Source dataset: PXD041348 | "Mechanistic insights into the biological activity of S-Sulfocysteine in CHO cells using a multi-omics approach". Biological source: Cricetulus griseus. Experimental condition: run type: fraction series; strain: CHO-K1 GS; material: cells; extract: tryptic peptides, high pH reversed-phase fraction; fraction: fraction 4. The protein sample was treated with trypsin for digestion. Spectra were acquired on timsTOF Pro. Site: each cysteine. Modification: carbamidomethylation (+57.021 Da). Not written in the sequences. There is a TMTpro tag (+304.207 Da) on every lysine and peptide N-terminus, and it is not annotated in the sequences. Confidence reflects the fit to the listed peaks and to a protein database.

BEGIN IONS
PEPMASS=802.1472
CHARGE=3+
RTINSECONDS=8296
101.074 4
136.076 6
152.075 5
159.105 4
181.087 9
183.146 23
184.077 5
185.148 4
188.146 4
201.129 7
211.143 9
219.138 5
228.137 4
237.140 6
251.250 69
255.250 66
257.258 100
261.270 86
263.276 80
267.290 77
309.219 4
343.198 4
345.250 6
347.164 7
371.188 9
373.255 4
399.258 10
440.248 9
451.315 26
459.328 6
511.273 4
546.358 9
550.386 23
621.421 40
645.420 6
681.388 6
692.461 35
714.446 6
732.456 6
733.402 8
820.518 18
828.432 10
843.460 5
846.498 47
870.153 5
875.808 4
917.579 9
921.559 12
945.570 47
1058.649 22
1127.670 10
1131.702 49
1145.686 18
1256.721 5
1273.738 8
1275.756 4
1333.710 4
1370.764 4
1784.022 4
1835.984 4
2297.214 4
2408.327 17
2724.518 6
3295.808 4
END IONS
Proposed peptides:
- LQVSNVLSQPLTQAAVK | 99%
Modified residues: only the fixed ones | Calculated monoisotopic mass: 2403.4346 Da | Precursor error: -6.2 ppm | Bond coverage: 14 of 16 | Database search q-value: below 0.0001 | From protein: Dolichyl-diphosphooligosaccharide--protein glycosyltransferase subunit 2 (Rpn2, A0A9J7G620) | Position in protein: 290-306 | Neutral mass: 2403.420 Da
Ion assignments:
y1: 451.315
y2: 550.386
y3: 621.421
y4: 692.461
y5: 820.518
y6: 921.559
y8: 1131.702
b2: 546.358
b3: 645.420
b4: 732.456
b5: 846.498
b6: 945.570
b7: 1058.649
b8: 1145.686
b9: 1273.738
b14: 1784.022
b4-H2O: 714.446
b8-H2O: 1127.670
b9-NH3: 1256.721
internal-LTQ: 343.198
internal-QPLT: 440.248